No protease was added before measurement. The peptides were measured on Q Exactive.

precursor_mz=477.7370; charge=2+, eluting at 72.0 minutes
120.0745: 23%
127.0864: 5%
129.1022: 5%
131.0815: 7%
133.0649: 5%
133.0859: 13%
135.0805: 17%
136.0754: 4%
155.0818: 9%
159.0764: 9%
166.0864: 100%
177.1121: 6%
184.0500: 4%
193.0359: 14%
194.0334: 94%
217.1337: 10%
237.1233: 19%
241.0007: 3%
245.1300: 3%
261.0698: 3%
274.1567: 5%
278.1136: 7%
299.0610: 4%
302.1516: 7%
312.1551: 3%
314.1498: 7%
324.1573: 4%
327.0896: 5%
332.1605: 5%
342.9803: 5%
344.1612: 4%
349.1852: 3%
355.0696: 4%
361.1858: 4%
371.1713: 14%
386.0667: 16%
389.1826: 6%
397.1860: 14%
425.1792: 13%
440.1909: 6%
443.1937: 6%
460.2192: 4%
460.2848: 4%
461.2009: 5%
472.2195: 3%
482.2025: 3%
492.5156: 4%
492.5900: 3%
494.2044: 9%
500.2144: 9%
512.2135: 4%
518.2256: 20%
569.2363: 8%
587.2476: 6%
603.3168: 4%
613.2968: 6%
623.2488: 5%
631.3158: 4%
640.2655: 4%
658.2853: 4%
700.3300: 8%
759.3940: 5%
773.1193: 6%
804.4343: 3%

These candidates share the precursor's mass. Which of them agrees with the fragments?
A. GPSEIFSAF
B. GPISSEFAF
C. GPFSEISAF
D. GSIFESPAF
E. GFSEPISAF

Pick C, GPFSEISAF. In terms of matched b and y ions, the counts are 5 for A, 3 for B, 8 for C, 2 for D and 5 for E.

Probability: 0.99
Peak assignments:
a2+	127.0864
b2+	155.0818
y1+	166.0864
y2+	237.1233
a3+	274.1567
b3+	302.1516
int PFS-H2O	314.1498
y3+	324.1573
int PFS	332.1605
a4+	361.1858
b4-H2O+	371.1713
b4+	389.1826
int PFSE	461.2009
b5-H2O+	500.2144
b5+	518.2256
a6+	603.3168
b6-H2O+	613.2968
b6+	631.3158
b7-H2O+	700.3300